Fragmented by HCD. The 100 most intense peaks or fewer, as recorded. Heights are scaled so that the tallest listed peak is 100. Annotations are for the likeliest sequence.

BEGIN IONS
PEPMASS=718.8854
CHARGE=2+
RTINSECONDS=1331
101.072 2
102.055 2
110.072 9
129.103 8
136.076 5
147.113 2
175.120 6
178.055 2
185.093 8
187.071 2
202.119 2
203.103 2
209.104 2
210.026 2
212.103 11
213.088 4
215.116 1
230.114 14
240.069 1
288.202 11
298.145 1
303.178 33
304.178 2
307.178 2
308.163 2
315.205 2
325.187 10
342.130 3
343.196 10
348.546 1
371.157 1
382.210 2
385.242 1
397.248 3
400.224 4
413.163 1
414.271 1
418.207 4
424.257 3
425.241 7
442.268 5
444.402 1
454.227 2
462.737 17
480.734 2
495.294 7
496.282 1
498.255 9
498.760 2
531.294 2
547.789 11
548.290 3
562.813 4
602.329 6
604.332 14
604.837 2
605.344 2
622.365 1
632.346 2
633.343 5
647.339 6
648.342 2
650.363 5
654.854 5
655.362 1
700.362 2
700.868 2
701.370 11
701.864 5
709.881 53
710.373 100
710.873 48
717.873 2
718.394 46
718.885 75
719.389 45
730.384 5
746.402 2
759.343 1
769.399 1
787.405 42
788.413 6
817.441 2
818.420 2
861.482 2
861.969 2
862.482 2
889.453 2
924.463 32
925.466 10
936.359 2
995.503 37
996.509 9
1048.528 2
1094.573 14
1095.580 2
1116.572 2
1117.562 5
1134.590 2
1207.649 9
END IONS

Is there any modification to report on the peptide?
No, nothing to report.

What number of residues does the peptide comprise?
The peptide is 14 residues long.

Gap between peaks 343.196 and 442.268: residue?
Between the peaks lies a gap of 99.072, matching valine (V), for which the residue mass is 99.068.

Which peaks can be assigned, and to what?
175.120 y1 +R | 303.178 y3 +AG | 418.207 y4 +D | 531.294 y5 +L | 602.329 y6 +A | 730.384 y7 +Q | 787.405 y8 +G | 924.463 y9 +H | 462.737 y9++ | 995.503 y10 +A | 498.255 y10++ | 1094.573 y11 +V | 547.789 y11++ | 1207.649 y12 +L | 604.332 y12++ | 654.854 y13++ +T | 230.114 b2 +QT | 343.196 b3 +L | 442.268 b4 +V | 650.363 b6 +AH | 1134.590 b11 | 215.116 y2-NH3 | 769.399 y8-H2O | 454.227 y9-NH3++ | 212.103 b2-H2O | 213.088 b2-NH3 | 325.187 b3-H2O | 424.257 b4-H2O | 425.241 b4-NH3 | 495.294 b5-H2O | 496.282 b5-NH3 | 632.346 b6-H2O | 633.343 b6-NH3 | 817.441 b8-H2O | 818.420 b8-NH3 | 889.453 b9-NH3 | 1116.572 b11-H2O | 1117.562 b11-NH3 | 101.072 a1 | 202.119 a2 | 315.205 a3 | 414.271 a4 | 622.365 a6 | 709.881 precursor-H2O++ | 710.373 precursor-NH3++ | 718.885 precursor++ | 187.071 int DA | 209.104 int AH | 110.072 Imm-H | 304.178 y3 13C | 498.760 y10++ 13C | 548.290 y11++ 13C | 604.837 y12++ 13C | 605.344 y12++ 13C2 | 710.873 precursor-NH3++ 13C | 719.389 precursor++ 13C | 788.413 y8 13C | 925.466 y9 13C | 996.509 y10 13C | 1095.580 y11 13C

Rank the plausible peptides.
QTLVAHGQALDAGR
Assignment confidence: firm

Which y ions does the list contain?
y1, y3, y4, y5, y6, y7, y8, y9, y10, y11, y12 and y13.

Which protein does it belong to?
Breast cancer anti-estrogen resistance protein 1 (BCAR1, P56945), residues 553 to 566.